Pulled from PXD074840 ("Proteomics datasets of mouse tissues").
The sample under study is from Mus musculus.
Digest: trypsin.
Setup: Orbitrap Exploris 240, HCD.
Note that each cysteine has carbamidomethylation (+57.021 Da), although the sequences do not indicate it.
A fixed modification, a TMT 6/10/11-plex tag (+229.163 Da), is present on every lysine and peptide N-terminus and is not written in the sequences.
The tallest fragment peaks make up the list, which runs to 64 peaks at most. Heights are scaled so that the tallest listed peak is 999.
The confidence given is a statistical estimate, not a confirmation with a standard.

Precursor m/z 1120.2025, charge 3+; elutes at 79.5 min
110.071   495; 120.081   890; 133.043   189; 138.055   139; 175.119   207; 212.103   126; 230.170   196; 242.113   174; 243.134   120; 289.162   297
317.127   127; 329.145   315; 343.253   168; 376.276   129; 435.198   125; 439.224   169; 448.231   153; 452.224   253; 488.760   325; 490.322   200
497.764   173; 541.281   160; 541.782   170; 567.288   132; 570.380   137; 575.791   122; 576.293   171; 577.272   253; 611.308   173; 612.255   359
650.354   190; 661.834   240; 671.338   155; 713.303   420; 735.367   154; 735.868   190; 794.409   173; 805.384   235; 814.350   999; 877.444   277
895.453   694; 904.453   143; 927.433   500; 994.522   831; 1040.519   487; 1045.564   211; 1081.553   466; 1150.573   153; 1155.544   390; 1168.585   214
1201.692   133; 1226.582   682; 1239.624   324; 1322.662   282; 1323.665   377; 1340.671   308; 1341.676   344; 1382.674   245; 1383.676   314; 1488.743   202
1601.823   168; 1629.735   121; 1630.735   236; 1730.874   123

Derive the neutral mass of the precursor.
Taking the proton mass 1.00728 off the m/z and then multiplying by 3 gives 3357.586 Da.

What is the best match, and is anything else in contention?
* LFCSGTVSSATFLESCGVADLITTCYGGR (very high, 99%)

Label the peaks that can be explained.
814.350: y(7), 120.081: imm. F, 994.522: b(7), 895.453: b(6), 1226.582: y(11), 927.433: y(8), 1040.519: y(9), 1081.553: b(8), 713.303: y(6), 1155.544: y(10), 1323.665: b(11)-H2O isotope, 612.255: y(5), 1341.676: b(11) isotope, 1239.624: b(10), 1383.676: y(13) isotope, 1340.671: b(11), 289.162: y(3), 1322.662: b(11)-H2O, 877.444: b(6)-H2O, 452.224: y(4), 1382.674: y(13), 1630.735: y(15) isotope, 1168.585: b(9), 175.119: y(1), 490.322: b(2), 230.170: intact tag, 650.354: b(3), 133.043: imm. C(cam), 794.409: b(5), 343.253: b(1), 1150.573: b(9)-H2O, 317.127: internal CGV, 435.198: y(4)-NH3, 1629.735: y(15), 243.134: internal LE

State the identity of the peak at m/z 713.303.
It is y(6) at m/z 713.303: the last 6 residues (TCYGGR), charge 1+.

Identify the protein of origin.
Glycerol-3-phosphate dehydrogenase [NAD(+)], cytoplasmic (Gpd1, P13707), residues 241 to 269.

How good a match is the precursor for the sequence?
The calculated m/z comes out at 1120.2034, for an error of -0.8 ppm.

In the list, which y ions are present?
y1, y3, y4, y5, y6, y7, y8, y9, y10, y11, y13 and y15.